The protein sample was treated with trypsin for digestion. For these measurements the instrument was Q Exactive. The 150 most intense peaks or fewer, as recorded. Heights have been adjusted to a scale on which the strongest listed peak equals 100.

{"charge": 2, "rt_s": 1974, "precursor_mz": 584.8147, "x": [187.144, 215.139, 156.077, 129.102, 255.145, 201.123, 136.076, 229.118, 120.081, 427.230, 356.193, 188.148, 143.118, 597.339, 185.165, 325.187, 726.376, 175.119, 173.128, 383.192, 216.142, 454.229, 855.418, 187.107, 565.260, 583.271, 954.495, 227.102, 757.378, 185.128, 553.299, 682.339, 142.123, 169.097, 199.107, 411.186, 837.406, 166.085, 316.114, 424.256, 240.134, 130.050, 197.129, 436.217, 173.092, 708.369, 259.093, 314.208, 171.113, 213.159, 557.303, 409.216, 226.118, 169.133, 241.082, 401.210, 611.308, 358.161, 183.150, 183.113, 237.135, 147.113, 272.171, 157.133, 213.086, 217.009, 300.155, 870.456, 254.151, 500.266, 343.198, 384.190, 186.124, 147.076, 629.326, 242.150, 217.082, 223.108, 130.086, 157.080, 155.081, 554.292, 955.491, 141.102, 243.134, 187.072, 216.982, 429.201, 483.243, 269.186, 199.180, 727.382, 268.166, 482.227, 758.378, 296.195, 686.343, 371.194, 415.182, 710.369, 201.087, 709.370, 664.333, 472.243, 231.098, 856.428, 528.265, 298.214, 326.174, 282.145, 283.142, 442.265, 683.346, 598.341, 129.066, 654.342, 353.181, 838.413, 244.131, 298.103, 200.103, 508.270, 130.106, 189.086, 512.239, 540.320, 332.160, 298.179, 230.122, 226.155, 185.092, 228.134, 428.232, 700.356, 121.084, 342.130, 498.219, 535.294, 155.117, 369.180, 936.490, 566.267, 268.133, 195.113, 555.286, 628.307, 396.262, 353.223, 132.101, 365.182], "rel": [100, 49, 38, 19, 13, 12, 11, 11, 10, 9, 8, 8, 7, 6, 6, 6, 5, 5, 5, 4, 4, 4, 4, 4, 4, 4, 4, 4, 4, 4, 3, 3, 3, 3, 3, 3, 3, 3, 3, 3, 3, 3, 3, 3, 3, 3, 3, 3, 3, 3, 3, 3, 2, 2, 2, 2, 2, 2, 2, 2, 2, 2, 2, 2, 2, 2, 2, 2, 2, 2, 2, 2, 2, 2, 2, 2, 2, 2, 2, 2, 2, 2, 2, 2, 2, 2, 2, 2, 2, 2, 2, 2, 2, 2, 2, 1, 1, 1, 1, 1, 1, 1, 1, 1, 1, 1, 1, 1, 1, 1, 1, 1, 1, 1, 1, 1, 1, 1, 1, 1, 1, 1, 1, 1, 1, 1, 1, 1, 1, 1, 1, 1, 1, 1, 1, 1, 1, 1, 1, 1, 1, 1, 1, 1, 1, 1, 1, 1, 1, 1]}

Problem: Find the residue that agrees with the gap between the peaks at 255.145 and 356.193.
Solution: The separation is 101.048, consistent with threonine (T) at residue mass 101.048.

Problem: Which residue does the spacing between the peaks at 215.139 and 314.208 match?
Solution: A gap of 99.069 fits valine (V), residue mass 99.068.

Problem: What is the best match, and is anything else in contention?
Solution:
1) TLVEEGLATVH - 99%

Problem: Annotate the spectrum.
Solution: int GL-CO = 143.12; int AT-H2O = 155.08; y1+ = 156.08; y1+ isotope = 157.08; int LA-CO = 157.13; int GL = 171.11; int AT = 173.09; int TV-CO = 173.13; int TV-H2O = 183.11; int LA = 185.13; int LV-CO = 185.17; int EG = 187.07; a2+ = 187.14; a2+ isotope = 188.15; b2-H2O+ = 197.13; int TV = 201.12; int LV = 213.16; b2+ = 215.14; b2+ isotope = 216.14; int VE = 229.12; int VE isotope = 230.12; int EE-CO = 231.10; y2-H2O+ = 237.14; int EE-H2O = 241.08; int GLA = 242.15; y2+ = 255.15; int EE = 259.09; int EGL-H2O = 282.15; b3-H2O+ = 296.20; int EEG-H2O = 298.10; int EGL = 300.16; b3+ = 314.21; int EEG = 316.11; int GLAT = 343.20; y3+ = 356.19; int VEE = 358.16; int EGLA = 371.19; y4-H2O+ = 409.22; int VEEG = 415.18; y4+ = 427.23; y4+ isotope = 428.23; int EEGL = 429.20; y5+ = 540.32; b5-H2O+ = 554.29; y6+ = 597.34; y6+ isotope = 598.34; b6-H2O+ = 611.31; y7-H2O+ = 708.37; y7-H2O+ isotope = 709.37; y7+ = 726.38; y7+ isotope = 727.38; y8-H2O+ = 837.41; y8-H2O+ isotope = 838.41; y8+ = 855.42; y8+ isotope = 856.43; y9-H2O+ = 936.49; y9+ = 954.50; y9+ isotope = 955.49